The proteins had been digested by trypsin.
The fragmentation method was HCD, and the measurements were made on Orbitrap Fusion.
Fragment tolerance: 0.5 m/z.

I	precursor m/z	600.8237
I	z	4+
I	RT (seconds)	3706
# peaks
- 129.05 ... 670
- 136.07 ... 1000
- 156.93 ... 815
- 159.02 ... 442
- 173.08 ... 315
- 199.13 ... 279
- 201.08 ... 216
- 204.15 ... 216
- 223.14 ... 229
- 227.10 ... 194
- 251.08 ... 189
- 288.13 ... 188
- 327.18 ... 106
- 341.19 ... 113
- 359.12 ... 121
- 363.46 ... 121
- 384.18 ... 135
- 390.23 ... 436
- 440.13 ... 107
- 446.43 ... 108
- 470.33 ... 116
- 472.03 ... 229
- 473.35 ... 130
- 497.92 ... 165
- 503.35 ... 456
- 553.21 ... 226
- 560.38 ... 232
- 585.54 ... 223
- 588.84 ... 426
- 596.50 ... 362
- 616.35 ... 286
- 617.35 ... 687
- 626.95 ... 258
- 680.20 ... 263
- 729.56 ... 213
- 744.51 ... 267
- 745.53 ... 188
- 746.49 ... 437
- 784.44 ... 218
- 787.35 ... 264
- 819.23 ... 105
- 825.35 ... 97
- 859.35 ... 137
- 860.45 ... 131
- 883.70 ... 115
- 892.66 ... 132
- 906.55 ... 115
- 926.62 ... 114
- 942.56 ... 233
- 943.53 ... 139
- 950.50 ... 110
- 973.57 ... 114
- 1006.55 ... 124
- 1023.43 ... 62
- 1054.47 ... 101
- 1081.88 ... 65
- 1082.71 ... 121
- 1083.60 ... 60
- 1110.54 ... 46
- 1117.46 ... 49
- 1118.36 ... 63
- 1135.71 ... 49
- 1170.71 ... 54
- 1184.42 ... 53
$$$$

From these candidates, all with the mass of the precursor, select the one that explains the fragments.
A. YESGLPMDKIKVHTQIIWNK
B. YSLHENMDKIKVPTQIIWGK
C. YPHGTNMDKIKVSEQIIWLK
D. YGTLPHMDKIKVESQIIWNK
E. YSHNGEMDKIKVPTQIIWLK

B, namely YSLHENMDKIKVPTQIIWGK. The b and y ions that match come to 6 for A, 16 for B, 5 for C, 2 for D and 6 for E.

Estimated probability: 99%
Peak labels:
imm(Y) 136.07
y1-18 129.05
y4 503.35
imm(W) 159.02
y19^3 746.49
y3 390.23
precursor-18^4 596.50
y5 or b10^2 616.35
y6 744.51
y8 942.56
a2 223.14
y8^2 472.03
y14^3 or b14^3 553.21
y10^2 585.54
y2 204.15
b2 or b4^2 251.08
y8 M+1 943.53
y16^2 950.50